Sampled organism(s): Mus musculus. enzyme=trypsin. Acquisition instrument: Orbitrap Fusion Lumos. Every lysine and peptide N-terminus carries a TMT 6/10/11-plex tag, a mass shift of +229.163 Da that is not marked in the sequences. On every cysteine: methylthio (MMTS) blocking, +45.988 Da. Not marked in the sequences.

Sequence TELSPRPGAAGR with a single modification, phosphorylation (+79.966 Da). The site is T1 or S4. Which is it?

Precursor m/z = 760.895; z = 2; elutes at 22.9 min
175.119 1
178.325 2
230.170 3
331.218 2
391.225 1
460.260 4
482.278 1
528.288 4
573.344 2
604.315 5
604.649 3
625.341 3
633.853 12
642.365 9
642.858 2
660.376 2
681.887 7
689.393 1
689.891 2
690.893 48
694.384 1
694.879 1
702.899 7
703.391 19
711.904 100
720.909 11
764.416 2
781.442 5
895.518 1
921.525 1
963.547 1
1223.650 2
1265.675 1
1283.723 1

The site is S4: TELS[Phospho]PRPGAAGR. S4 accounts for b1 at 331.218, b2 at 460.260 and b3 at 573.344, which T1 cannot do.

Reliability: secure
Assigned peaks: 175.119: y1, 230.170: whole tag, 331.218: b1, 391.225: y8++, 460.260: b2, 482.278: y10-H3PO4++, 528.288: y6, 573.344: b3, 642.365: b4-H3PO4, 711.904: p-H3PO4++, 764.416: y8-NH3, 781.442: y8, 895.518: b6-H3PO4, 963.547: y10-H3PO4